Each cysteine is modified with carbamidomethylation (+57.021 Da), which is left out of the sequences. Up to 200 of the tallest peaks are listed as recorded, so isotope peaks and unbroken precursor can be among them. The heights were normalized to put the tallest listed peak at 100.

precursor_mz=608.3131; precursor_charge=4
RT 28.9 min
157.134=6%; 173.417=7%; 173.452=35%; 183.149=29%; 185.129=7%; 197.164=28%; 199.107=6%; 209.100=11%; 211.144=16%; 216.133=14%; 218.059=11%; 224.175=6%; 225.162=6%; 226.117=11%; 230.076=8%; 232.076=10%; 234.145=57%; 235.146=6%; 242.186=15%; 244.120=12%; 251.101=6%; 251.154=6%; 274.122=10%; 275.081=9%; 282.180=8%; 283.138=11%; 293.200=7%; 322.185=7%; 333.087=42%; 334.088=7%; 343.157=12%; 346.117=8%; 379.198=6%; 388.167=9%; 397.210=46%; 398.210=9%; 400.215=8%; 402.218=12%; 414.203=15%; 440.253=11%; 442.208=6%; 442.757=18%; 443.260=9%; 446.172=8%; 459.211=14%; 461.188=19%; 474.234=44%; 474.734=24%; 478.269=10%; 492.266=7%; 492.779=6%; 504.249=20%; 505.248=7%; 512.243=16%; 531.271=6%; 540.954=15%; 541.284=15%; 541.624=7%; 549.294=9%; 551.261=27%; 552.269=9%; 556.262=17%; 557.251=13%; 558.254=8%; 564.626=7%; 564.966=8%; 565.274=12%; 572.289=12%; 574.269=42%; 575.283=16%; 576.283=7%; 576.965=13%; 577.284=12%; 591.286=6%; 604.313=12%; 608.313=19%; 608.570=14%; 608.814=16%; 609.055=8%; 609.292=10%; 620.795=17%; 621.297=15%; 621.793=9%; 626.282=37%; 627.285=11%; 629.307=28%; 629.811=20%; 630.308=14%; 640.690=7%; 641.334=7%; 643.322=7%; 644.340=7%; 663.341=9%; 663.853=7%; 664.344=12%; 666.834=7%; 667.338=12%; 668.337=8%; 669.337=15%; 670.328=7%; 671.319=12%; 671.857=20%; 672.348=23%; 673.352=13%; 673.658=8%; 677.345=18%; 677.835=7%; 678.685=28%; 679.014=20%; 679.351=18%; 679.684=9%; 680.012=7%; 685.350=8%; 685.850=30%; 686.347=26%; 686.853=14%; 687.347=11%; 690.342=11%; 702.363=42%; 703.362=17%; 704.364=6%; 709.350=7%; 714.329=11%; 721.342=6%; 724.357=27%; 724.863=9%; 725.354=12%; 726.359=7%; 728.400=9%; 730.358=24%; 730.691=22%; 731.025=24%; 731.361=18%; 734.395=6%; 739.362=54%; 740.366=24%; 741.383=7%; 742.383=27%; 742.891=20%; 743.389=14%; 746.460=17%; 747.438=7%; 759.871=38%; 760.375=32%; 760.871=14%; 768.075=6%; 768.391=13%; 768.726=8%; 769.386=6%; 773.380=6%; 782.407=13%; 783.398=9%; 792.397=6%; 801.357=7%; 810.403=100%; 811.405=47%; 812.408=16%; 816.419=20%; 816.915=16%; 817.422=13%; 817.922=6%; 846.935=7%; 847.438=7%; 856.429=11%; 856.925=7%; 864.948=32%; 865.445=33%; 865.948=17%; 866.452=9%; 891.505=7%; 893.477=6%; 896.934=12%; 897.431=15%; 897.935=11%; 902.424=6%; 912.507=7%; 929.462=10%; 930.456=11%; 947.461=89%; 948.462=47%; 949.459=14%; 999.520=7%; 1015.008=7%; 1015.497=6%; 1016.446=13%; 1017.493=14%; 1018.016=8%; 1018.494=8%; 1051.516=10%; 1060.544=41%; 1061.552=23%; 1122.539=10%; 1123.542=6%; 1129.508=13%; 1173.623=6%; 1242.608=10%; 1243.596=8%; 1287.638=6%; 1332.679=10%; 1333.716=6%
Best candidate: KICGDKPLACNILHALNDYSK (prob. 50%); else KICGDKPLACNILHAINDYSK (prob. 50%)
The sequence fits with Ile and with Leu.
Neutral mass: 2429.223 Da
Marked peaks under the best match:
157.134 int LA-CO
183.149 int PL-CO
185.129 int LA
199.107 y(3)++
211.144 int PL
216.133 y(2)-H2O
218.059 int CG
224.175 b(2)-H2O
225.162 b(2)-NH3
232.076 int AC
234.145 y(2)
235.146 y(2) M+1
242.186 b(2)
251.154 int LH
274.122 int IC
275.081 int CN
282.180 int PLA
333.087 int CGD
334.088 int CGD M+1
346.117 int ACN
379.198 y(3)-H2O
388.167 int CNI
397.210 y(3)
398.210 y(3) M+1
400.215 b(7)++
402.218 b(3)
414.203 int ALND
442.208 b(4)-NH3
446.172 int ICGD
474.234 y(8)++
474.734 y(8)++ M+1
492.266 b(9)++
512.243 y(4)
540.954 b(14)+++
541.284 b(14)+++ M+1
556.262 b(5)-H2O
564.626 b(15)+++
564.966 b(15)+++ M+1
572.289 b(10)++
574.269 b(5)
576.965 y(15)+++
608.313 parent++++
620.795 b(11)-NH3++
621.297 b(11)-NH3++ M+1
621.793 b(11)-NH3++ M+2
626.282 y(5)
627.285 y(5) M+1
629.307 b(11)++
629.811 b(11)++ M+1
630.308 b(11)++ M+2
644.340 y(11)++
669.337 int PLACNI
677.345 b(12)-NH3++
678.685 b(18)+++
679.014 b(18)+++ M+1
679.351 b(18)+++ M+2
679.684 b(18)+++ M+3
685.850 b(12)++
686.347 b(12)++ M+1
686.853 b(12)++ M+2
702.363 b(6)
703.362 b(6) M+1
704.364 b(6) M+2
724.357 y(12)++
724.863 y(12)++ M+1
730.358 y(19)+++
730.691 y(19)+++ M+1
731.025 y(19)+++ M+2
731.361 y(19)+++ M+3
739.362 y(6)
740.366 y(6) M+1
742.383 b(13)++
742.891 b(13)++ M+1
743.389 b(13)++ M+2
759.871 y(13)++
760.375 y(13)++ M+1
760.871 y(13)++ M+2
792.397 y(7)-H2O
810.403 y(7)
811.405 y(7) M+1
812.408 y(7) M+2
816.419 y(14)++
816.915 y(14)++ M+1
817.422 y(14)++ M+2
817.922 y(14)++ M+3
856.429 y(15)-NH3++
856.925 y(15)-NH3++ M+1
864.948 y(15)++
865.445 y(15)++ M+1
865.948 y(15)++ M+2
866.452 y(15)++ M+3
912.507 b(8)
929.462 y(8)-H2O
947.461 y(8)
948.462 y(8) M+1
949.459 y(8) M+2
1015.008 y(18)++
1060.544 y(9)
1061.552 y(9) M+1
1173.623 y(10)

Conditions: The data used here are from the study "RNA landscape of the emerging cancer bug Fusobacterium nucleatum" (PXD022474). Sample origin: Fusobacterium nucleatum subsp. nucleatum ATCC 23726. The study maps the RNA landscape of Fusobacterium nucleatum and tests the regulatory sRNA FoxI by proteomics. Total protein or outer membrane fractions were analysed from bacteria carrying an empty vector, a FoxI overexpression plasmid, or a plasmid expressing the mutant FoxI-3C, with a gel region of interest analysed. Sample details: strain: ATCC 23726. Digestion was done with trypsin. Fragment spectra were generated by HCD and measured on Orbitrap Fusion.